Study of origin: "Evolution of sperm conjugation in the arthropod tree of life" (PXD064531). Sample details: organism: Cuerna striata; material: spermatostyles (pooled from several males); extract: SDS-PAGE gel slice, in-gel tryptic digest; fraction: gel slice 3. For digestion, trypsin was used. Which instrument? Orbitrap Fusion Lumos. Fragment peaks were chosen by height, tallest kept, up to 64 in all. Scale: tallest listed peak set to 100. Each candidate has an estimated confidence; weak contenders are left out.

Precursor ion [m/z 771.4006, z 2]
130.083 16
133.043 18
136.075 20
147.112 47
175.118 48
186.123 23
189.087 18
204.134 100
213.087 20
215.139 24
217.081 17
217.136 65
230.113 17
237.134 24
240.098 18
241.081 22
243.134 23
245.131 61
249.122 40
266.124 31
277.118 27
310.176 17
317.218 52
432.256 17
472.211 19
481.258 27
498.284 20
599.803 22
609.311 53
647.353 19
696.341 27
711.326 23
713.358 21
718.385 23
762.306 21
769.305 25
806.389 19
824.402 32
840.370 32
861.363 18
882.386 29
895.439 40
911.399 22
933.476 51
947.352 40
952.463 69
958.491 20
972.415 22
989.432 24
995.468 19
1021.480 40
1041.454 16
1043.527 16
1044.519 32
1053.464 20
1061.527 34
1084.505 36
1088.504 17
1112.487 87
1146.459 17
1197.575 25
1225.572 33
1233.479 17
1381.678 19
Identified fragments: y(1) +K (147.11), y(2) +G (204.13), y(3) +I (317.22), y(6) +GC[Carbamidomethyl]I (647.35), y(7) +A (718.39), y(9) +SQ (933.48), y(10) +Q (1061.53), y(11)^2 +H (599.80), b(2) +ML (245.13), b(4) +VH (481.26), b(5) +Q (609.31), b(6) +S (696.34), b(7) +Q (824.40), b(8) +A (895.44), b(9) +G (952.46), b(10) +C[Carbamidomethyl] (1112.49), b(11) +I (1225.57), y(1)-NH3 (130.08), y(2)-H2O (186.12), y(10)-H2O (1043.53), y(10)-NH3 (1044.52), b(7)-H2O (806.39), a(2) (217.14), a(11) (1197.58), internal VH (237.13), internal HQ (266.12), immonium C(cam) (133.04)
Assignment: MLVHQSQAGC[Carbamidomethyl]IIGK, probability 99%
Mods: carbamidomethylation on C10 | Chemical formula: C65H112N20O19S2 | Theoretical neutral mass: 1540.7854 Da | Error: +0.8 ppm | Bonds covered: 12 of 13 | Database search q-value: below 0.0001 | Observed mass: 1540.787 Da